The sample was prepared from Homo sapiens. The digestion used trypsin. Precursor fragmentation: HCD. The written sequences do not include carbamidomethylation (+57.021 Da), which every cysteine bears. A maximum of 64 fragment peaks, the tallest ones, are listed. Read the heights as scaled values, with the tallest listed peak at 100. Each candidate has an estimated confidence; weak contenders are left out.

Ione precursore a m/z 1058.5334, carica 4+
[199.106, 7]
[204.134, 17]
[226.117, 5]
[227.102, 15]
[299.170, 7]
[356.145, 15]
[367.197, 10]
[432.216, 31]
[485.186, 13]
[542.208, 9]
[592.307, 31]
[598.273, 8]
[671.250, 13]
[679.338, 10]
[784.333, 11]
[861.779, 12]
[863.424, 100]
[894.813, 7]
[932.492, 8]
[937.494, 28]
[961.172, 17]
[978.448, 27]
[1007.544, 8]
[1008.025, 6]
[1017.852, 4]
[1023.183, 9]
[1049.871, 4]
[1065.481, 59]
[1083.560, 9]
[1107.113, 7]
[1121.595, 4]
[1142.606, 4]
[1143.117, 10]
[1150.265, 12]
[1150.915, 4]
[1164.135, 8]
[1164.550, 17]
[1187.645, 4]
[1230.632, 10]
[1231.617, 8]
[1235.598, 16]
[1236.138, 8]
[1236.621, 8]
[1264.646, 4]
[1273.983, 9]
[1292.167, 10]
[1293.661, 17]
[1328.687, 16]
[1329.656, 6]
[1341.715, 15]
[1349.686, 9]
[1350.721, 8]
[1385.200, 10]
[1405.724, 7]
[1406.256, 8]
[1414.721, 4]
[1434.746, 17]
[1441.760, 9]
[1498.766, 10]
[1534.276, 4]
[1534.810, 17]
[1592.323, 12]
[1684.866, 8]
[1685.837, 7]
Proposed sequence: ADPEEELSLTFALRQQNVERLSELVQAVSDPSSPQYGK
Confidence: fairly high, 90%
Other candidates: none close
Monoisotopic mass: 4230.1081 Da
Precursor error: -0.8 ppm
Intensity explained: 58%
Protein: Tripeptidyl-peptidase 1 (TPP1, O14773)
Organism: Homo sapiens
Order not fixed by the main ion series: A1-E5, S8-L24, P31-S32, P34-Q35, G37-K38
Peak annotations: 199.106 is int(PE-CO), 204.134 is y2, 226.117 is int(PQ), 227.102 is int(PE), 299.170 is int(VQA), 356.145 is int(PEE), 367.197 is y3, 432.216 is y8(2+), 485.186 is int(PEEE), 542.208 is b5, 592.307 is y5, 598.273 is int(PEEEL), 671.250 is b6, 679.338 is y6, 784.333 is b7, 863.424 is y8, 978.448 is y9, 1023.183 is b27(3+), 1065.481 is y10, 1164.550 is y11, 1230.632 is y33(3+), 1235.598 is y12, 1385.200 is b24(2+), 1434.746 is b25(2+), 1498.766 is b26(2+), 1534.276 is b27(2+)